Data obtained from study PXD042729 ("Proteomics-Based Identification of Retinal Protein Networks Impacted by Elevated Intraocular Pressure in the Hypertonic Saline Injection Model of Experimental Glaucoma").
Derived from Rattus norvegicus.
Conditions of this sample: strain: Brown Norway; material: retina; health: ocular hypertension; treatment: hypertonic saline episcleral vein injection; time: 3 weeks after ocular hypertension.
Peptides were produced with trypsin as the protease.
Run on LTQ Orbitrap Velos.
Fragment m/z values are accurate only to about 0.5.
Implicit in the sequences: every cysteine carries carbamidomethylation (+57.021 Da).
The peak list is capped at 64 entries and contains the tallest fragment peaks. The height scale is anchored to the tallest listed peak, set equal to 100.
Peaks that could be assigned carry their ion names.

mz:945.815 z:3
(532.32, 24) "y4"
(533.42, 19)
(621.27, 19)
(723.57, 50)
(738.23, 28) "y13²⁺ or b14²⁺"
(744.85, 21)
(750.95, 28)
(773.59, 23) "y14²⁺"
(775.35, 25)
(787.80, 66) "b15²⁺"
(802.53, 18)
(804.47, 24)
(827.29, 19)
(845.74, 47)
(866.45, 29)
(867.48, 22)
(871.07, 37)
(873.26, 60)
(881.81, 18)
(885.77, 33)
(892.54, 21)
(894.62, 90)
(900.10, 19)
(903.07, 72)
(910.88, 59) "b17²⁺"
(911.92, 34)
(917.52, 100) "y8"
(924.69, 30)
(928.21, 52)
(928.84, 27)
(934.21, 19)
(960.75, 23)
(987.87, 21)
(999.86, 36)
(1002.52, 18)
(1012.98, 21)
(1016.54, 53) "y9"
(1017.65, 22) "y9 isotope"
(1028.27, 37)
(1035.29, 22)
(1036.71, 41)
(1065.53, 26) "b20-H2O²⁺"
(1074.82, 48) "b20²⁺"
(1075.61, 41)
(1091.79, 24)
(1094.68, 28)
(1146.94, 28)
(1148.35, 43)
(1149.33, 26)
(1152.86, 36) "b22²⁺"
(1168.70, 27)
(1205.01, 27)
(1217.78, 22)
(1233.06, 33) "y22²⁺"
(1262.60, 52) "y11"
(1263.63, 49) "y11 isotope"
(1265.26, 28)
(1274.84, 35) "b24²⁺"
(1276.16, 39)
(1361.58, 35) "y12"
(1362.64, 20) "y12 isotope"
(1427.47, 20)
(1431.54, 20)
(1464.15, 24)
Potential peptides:
1) SLGLYGKDQKEAALVDMVNDGVEDLR | 90%
Modified residues: none | Formula: C121H199N33O43S | Intensity explained: 33% | Cleavages seen: 9 of 25 | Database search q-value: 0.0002